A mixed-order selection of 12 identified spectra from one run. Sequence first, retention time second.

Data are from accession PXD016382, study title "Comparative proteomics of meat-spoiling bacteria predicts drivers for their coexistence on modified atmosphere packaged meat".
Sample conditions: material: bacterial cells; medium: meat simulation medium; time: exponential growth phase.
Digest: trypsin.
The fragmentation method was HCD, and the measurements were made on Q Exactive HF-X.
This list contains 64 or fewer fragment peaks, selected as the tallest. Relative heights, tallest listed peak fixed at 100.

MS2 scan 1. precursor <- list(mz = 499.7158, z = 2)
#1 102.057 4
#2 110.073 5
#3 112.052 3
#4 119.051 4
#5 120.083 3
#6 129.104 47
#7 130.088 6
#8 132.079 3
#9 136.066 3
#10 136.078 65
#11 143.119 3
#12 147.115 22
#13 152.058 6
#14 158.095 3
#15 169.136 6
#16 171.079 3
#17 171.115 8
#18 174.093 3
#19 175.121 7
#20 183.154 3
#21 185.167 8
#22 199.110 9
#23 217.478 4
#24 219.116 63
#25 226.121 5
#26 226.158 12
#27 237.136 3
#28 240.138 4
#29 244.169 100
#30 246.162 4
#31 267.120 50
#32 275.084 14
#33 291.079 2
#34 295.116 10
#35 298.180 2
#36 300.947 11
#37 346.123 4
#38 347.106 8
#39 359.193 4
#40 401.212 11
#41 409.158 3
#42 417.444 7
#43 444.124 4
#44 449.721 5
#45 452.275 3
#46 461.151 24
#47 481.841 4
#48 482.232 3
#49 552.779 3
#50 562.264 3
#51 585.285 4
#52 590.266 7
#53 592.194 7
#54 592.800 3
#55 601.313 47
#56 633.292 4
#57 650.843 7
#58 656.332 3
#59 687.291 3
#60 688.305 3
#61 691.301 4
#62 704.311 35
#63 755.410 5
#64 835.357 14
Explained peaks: y1 at 147.115, y2 at 244.169, y3 at 359.193, y5 at 590.266, y6 at 704.311, y7 at 835.357, b2 at 295.116, b3 at 409.158, y1-18 at 129.104, y1-17 at 130.088, y2-18 at 226.158, y6-17 at 687.291, a2 at 267.120, internal NC[Carbamidomethyl] at 275.084, internal NC[Carbamidomethyl]A at 346.123, internal C[Carbamidomethyl]AD at 347.106, internal NC[Carbamidomethyl]AD at 461.151, immonium Y at 136.078
Peptide candidates:
#1 YMNC[Carbamidomethyl]ADPK | 0.99
tR = 25.3 min

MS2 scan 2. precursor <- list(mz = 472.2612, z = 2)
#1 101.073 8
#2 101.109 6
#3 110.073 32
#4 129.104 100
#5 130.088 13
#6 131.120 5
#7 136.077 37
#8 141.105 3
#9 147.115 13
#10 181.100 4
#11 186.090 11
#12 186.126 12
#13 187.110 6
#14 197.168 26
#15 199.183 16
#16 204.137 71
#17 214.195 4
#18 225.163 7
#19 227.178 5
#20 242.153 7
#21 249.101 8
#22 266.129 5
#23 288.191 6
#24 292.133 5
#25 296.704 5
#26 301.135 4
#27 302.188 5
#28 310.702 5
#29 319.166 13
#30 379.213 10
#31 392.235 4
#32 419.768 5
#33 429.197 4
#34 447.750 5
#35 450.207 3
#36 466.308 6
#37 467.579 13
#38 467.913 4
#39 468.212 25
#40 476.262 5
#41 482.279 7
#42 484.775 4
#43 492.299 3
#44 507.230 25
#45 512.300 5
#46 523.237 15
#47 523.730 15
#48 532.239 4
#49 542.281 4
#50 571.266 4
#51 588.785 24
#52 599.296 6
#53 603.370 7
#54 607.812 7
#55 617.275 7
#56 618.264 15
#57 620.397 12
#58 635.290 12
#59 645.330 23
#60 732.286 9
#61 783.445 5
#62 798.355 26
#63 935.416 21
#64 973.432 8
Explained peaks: y1 at 147.115, y4 at 482.279, y5 at 645.330, b2 at 186.090, y1-17 at 130.088, immonium H at 110.073, immonium Y at 136.077
Peptide candidates:
#1 ANLYPTHK | 0.95
tR = 26.7 min

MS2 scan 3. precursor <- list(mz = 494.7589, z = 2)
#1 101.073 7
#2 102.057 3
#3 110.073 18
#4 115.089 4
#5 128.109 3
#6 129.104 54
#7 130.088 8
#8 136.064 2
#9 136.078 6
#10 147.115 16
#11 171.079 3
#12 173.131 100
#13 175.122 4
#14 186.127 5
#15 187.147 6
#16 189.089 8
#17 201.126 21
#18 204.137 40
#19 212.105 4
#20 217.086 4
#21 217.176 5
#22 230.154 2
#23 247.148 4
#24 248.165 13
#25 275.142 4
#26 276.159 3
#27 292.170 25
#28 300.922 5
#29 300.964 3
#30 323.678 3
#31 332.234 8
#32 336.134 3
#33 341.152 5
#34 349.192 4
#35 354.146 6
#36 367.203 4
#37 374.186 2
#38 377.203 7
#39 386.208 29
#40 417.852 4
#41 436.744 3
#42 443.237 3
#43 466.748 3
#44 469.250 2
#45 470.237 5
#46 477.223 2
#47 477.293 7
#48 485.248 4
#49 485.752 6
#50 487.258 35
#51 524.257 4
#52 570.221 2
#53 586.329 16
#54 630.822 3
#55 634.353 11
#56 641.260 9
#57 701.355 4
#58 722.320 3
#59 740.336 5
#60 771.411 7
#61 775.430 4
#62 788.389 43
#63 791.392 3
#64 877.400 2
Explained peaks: y1 at 147.115, y2 at 276.159, y4 at 487.258, y5 at 586.329, y6 at 701.355, y7 at 788.389, b2 at 201.126, y1-18 at 129.104, y1-17 at 130.088, y4-18 at 469.250, a2 at 173.131, p-18(2+) at 485.752, internal PNE at 341.152, immonium E at 102.057
Peptide candidates:
#1 TVSDVPNEK | 0.99
tR = 25.7 min

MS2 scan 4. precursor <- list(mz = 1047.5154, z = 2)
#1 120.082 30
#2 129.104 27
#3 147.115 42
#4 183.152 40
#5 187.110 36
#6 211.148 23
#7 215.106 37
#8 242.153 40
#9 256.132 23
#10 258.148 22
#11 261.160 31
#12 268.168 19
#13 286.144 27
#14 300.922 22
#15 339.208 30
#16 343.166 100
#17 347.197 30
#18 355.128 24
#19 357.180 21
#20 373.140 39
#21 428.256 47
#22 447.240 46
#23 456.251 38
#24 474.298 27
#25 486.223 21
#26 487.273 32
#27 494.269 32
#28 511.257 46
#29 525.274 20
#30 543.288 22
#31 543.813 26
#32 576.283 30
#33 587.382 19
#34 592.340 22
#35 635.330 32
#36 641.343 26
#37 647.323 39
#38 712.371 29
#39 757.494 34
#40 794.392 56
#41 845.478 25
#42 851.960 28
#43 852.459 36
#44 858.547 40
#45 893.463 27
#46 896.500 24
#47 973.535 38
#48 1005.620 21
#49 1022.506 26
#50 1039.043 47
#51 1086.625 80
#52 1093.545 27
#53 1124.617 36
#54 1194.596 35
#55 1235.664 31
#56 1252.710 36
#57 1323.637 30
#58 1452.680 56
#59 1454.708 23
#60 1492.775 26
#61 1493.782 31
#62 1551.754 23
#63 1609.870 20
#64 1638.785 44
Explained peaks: y1 at 147.115, y2 at 261.160, y3 at 447.240, y4 at 576.283, y5 at 647.323, y6 at 794.392, y7 at 893.463, y8 at 1022.506, y9 at 1093.545, y10 at 1194.596, y11 at 1323.637, y12 at 1452.680, y13 at 1551.754, y14 at 1638.785, b2 at 215.106, b3 at 286.144, b4 at 343.166, b5 at 456.251, b6 at 543.288, y1-18 at 129.104, b6-18 at 525.274, a2 at 187.110, a3 at 258.148, a5 at 428.256, internal AGL at 242.153, immonium F at 120.082
Peptide candidates:
#1 DVAGLSVEETAEVFAEWNK | 0.99
Further peaks fit a co-eluting peptide: EENIEEVKDIAIAFFAEK [z=2] - y3 at 347.197, b3 at 373.140, b4 at 486.223, y4 at 494.269, y6 at 712.371, y8 at 896.500, y10 at 1124.617, y11 at 1252.710, y14 at 1609.870
tR = 64.3 min

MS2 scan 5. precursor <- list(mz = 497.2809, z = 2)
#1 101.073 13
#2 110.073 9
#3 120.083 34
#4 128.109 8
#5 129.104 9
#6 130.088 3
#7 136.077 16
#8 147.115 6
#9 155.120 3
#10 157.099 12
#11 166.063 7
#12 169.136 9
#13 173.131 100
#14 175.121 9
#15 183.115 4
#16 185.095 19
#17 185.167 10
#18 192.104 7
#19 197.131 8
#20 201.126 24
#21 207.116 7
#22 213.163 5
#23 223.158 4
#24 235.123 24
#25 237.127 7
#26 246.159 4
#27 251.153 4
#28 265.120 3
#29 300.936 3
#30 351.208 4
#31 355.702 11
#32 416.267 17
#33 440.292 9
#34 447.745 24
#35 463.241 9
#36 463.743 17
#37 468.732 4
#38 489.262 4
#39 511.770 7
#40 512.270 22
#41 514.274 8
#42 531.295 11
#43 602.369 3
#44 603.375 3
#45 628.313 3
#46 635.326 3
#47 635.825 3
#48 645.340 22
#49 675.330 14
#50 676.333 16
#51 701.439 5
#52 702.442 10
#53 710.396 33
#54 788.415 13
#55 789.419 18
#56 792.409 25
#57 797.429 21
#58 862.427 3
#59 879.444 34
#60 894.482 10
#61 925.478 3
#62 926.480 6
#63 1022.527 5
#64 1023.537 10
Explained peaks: y1 at 147.115, y3 at 351.208, y4 at 514.274, y6 at 710.396, y6(2+) at 355.702, y7 at 797.429, y8 at 894.482, y8(2+) at 447.745, b2 at 197.131, y1-18 at 129.104, y1-17 at 130.088, a2 at 169.136, immonium F at 120.083, immonium Y at 136.077
Peptide candidates:
#1 VPSPVYGFK | 0.99
Further peaks fit a co-eluting peptide: ISFNDGLAR [z=2] - y1 at 175.121, b2 at 201.126, y2 at 246.159, y4 at 416.267, y5 at 531.295, y6 at 645.340, y7 at 792.409, y8 at 879.444
tR = 43.4 min

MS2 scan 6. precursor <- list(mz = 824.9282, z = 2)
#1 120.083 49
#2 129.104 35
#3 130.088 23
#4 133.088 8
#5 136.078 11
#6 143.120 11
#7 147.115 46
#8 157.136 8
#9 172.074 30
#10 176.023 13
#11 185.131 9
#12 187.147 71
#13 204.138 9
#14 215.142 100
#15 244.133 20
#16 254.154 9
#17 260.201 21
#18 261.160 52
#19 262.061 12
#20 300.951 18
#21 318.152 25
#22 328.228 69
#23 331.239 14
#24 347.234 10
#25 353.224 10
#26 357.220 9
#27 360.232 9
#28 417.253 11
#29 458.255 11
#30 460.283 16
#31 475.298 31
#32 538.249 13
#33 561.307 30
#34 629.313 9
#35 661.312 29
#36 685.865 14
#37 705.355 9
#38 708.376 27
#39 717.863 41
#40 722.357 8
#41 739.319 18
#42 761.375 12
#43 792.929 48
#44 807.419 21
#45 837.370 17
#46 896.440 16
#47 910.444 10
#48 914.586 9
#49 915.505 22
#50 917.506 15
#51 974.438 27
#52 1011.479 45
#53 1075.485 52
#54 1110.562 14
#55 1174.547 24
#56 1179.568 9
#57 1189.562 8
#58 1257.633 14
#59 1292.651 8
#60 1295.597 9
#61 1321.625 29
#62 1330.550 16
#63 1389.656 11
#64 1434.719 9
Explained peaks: y1 at 147.115, y2 at 260.201, y3 at 331.239, y4 at 460.283, y6 at 722.357, y7 at 837.370, y8 at 974.438, y9 at 1075.485, y9(2+) at 538.249, y10 at 1174.547, y11 at 1321.625, y11(2+) at 661.312, y12 at 1434.719, y12(2+) at 717.863, b2 at 215.142, b3 at 328.228, b4 at 475.298, b10 at 1189.562, b12 at 1389.656, y1-18 at 129.104, y1-17 at 130.088, y8-64 at 910.444, y10-64 at 1110.562, y11-64 at 1257.633, y11-64(2+) at 629.313, y12-64(2+) at 685.865, a2 at 187.147, p-64(2+) at 792.929, internal AL-28 at 157.136, internal AL at 185.131, internal IFV at 360.232, immonium F at 120.083
Peptide candidates:
#1 TIIFVTHDM[Oxidation]DEALK | 0.99
tR = 45.0 min

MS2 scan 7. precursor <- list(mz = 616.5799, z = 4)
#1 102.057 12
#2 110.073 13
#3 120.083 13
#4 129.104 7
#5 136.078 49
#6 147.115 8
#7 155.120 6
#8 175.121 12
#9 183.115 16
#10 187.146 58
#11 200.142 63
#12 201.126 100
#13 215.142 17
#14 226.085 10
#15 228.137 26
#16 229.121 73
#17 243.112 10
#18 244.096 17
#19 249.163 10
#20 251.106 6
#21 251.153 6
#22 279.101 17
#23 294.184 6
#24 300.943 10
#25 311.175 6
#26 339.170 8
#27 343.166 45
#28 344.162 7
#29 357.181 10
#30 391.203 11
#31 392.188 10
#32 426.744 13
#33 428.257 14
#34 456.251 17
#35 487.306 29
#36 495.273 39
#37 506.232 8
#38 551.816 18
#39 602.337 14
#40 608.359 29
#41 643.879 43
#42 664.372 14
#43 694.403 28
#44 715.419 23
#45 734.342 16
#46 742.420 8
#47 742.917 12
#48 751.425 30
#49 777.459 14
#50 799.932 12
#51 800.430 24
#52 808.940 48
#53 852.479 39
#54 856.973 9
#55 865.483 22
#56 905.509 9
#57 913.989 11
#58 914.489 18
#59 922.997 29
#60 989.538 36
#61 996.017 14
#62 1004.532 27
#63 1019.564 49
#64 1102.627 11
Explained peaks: y1 at 175.121, y4 at 487.306, y5 at 602.337, y6 at 715.419, y7 at 852.479, y7(2+) at 426.744, y8 at 989.538, y8(2+) at 495.273, y9 at 1102.627, y9(2+) at 551.816, y10(2+) at 608.359, y11(2+) at 643.879, y12(2+) at 694.403, y13(2+) at 751.425, y14(2+) at 808.940, y15(2+) at 865.483, y16(2+) at 922.997, y17(2+) at 1004.532, b2 at 229.121, b3 at 343.166, b4 at 456.251, b6 at 734.342, y13-18(2+) at 742.420, y13-17(2+) at 742.917, y14-18(2+) at 799.932, y14-17(2+) at 800.430, y15-17(2+) at 856.973, y16-18(2+) at 913.989, y16-17(2+) at 914.489, y17-17(2+) at 996.017, a2 at 201.126, a4 at 428.257, internal NL-28 at 200.142, internal EN-18 at 226.085, internal NL at 228.137, internal EN at 244.096, internal YD-28 at 251.106, internal IH at 251.153, internal YD at 279.101, internal ENL-18 at 339.170, internal ENL at 357.181, internal NLY at 391.203, internal LYD at 392.188, internal NLYD at 506.232, immonium E at 102.057, immonium H at 110.073, immonium Y at 136.078
Peptide candidates:
#1 VENLYDIDNTALIHHIDQALR | 0.99
tR = 56.9 min

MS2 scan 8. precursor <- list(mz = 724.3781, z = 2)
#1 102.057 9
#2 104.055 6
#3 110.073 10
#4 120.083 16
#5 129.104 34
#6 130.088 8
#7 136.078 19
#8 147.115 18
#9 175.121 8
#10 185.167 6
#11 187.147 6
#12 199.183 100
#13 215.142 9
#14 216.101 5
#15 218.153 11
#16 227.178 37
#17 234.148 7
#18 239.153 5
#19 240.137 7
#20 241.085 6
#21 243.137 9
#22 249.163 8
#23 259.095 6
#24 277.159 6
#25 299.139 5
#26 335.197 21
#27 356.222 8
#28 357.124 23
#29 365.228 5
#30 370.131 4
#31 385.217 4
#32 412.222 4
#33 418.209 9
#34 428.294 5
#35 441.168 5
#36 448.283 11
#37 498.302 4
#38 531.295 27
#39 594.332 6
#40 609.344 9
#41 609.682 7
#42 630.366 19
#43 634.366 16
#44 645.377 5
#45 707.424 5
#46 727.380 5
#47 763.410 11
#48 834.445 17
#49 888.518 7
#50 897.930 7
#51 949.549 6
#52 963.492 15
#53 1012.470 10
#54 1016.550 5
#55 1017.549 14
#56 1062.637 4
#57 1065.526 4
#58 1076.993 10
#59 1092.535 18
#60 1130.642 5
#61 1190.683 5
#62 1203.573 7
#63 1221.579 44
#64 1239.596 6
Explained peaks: y1 at 147.115, y2 at 234.148, y3 at 335.197, y4 at 448.283, y5 at 634.366, y6 at 763.410, y7 at 834.445, y8 at 963.492, y9 at 1092.535, y10 at 1221.579, b2 at 227.178, b3 at 356.222, y1-18 at 129.104, y1-17 at 130.088, y10-18 at 1203.573, a2 at 199.183, internal IT-28 at 187.147, internal IT at 215.142, internal EE-18 at 241.085, internal IE at 243.137, internal EE at 259.095, immonium E at 102.057
Peptide candidates:
#1 LIEEEAEWITSK | 0.99
tR = 50.4 min

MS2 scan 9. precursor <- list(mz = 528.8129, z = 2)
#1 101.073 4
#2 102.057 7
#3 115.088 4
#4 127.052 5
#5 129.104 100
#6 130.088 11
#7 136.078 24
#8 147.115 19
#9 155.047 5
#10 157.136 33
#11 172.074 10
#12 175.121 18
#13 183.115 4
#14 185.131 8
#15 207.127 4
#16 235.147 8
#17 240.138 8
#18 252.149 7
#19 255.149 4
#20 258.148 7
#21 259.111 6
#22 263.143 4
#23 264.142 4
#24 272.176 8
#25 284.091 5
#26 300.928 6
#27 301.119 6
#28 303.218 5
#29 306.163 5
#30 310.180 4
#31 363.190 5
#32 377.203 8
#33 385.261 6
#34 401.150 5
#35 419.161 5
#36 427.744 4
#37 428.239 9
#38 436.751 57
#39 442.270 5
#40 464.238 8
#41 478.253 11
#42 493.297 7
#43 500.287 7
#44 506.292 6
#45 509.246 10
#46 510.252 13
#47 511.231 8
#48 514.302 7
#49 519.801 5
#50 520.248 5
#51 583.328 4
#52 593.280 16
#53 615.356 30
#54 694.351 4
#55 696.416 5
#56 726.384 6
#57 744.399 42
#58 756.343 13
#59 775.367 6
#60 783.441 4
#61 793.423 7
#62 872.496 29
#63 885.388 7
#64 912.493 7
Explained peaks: y1 at 175.121, y2 at 272.176, y3 at 385.261, y4 at 514.302, y5 at 615.356, y6 at 744.399, y7 at 872.496, y7(2+) at 436.751, y8(2+) at 493.297, b2 at 185.131, b4 at 442.270, y2-17 at 255.149, y6-18 at 726.384, y7-18(2+) at 427.744, y7-17(2+) at 428.239, a2 at 157.136, immonium E at 102.057
Peptide candidates:
#1 AIKETEIPR | 0.99
Further peaks fit a co-eluting peptide: GNEYDTAMR [z=2] - b2 at 172.074, b3 at 301.119, y2 at 306.163, y3 at 377.203, y4 at 478.253, y5 at 593.280, y6 at 756.343, y7 at 885.388
tR = 30.8 min

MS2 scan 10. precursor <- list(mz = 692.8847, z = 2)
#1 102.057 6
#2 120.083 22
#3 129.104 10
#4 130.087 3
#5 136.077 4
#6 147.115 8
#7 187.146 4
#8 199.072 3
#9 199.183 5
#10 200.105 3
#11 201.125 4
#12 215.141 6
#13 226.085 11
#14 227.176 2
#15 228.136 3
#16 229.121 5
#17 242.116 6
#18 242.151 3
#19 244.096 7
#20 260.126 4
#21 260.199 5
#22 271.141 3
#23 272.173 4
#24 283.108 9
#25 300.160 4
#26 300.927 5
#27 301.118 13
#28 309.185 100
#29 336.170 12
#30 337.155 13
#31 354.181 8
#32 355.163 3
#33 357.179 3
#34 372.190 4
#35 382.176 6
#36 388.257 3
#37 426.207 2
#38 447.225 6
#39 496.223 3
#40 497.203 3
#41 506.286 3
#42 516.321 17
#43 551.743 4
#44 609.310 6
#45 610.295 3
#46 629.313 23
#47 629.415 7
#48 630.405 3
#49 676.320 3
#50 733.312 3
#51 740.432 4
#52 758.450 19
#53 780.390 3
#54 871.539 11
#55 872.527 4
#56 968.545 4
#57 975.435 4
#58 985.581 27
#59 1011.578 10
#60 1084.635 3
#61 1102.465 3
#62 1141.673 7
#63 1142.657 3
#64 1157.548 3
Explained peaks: y1 at 147.115, y2 at 260.199, y3 at 388.257, y5 at 516.321, y7 at 758.450, y8 at 871.539, y9 at 985.581, y11 at 1141.673, b2 at 244.096, b3 at 301.118, y1-18 at 129.104, y1-17 at 130.087, y9-17 at 968.545, b2-18 at 226.085, b3-18 at 283.108, b4-18 at 382.176, b5-18 at 496.223, b5-17 at 497.203, b6-18 at 609.310, b6-17 at 610.295, a1 at 102.057, internal LGA at 242.151, internal NGV at 271.141, internal ELG at 300.160, internal NLE at 357.179
Peptide candidates:
#1 ENGVNLELGAQIK | 0.99
tR = 47.7 min

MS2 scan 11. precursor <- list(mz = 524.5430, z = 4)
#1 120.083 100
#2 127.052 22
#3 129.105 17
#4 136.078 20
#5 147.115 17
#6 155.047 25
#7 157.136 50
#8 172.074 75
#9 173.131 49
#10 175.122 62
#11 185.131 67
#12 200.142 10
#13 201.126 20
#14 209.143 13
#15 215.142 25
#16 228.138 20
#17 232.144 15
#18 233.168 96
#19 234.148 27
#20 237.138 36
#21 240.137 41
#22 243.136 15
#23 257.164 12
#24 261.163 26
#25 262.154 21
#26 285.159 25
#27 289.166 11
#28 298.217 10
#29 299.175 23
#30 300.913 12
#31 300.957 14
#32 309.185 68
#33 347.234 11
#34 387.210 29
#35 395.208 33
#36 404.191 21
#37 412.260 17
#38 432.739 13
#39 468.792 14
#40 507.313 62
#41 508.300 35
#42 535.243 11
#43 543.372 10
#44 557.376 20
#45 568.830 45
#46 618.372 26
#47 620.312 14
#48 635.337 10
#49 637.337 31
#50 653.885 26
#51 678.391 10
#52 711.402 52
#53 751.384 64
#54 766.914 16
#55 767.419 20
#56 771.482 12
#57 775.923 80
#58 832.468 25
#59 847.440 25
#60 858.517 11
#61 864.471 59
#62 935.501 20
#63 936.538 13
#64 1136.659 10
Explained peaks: y1 at 147.115, y2 at 234.148, y3 at 347.234, y5 at 557.376, y8(2+) at 468.792, y10 at 1136.659, y10(2+) at 568.830, y11(2+) at 618.372, y12(2+) at 653.885, y13(2+) at 711.402, y14(2+) at 775.923, y15(2+) at 832.468, b2 at 172.074, b3 at 285.159, y1-18 at 129.105, y14-18(2+) at 766.914, b2-17 at 155.047, a3 at 257.164, immonium F at 120.083, y14-18(2+)+i at 767.419
Peptide candidates:
#1 GNIFIEDAVAEHNKPLISK | 0.99
tR = 48.1 min

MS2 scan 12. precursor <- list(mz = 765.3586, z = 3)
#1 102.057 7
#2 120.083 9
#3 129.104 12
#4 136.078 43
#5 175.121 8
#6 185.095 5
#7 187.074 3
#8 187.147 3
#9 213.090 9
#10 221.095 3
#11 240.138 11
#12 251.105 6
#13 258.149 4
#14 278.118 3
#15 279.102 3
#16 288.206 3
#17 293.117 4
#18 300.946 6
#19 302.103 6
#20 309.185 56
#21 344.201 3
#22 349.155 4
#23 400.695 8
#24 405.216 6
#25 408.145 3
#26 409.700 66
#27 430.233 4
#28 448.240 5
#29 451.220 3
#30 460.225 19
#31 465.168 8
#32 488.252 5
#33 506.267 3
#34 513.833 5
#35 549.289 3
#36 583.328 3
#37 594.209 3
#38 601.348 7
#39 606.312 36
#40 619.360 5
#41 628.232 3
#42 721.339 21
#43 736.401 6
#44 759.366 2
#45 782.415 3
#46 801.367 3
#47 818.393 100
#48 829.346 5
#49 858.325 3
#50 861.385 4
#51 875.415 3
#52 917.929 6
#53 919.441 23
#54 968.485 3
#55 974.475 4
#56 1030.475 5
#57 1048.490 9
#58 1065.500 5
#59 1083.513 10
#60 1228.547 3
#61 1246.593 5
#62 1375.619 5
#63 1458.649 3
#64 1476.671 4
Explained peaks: y1 at 175.121, y2 at 288.206, y3 at 448.240, y4 at 549.289, y5 at 606.312, y6 at 721.339, y7 at 818.393, y7(2+) at 409.700, y8 at 919.441, y8(2+) at 460.225, y9 at 1048.490, b2 at 258.149, b3 at 405.216, b4 at 506.267, b6 at 782.415, b8 at 968.485, b9 at 1083.513, b11 at 1375.619, b12 at 1476.671, y7-17 at 801.367, y7-18(2+) at 400.695, y8-18(2+) at 451.220, y9-18 at 1030.475, b2-18 at 240.138, b4-18 at 488.252, b5-18 at 601.348, b9-18 at 1065.500, b12-18 at 1458.649, a1 at 102.057, internal PD-28 at 185.095, internal GE at 187.074, internal PD at 213.090, internal YG at 221.095, internal DY-28 at 251.105, internal DY at 279.102, internal YE at 293.117, internal GED at 302.103, internal EDY at 408.145, internal YGED at 465.168, immonium F at 120.083, immonium Y at 136.078
Peptide candidates:
#1 EKFTIYGEDYETPDGTC[Carbamidomethyl]IR | 0.99
tR = 47.4 min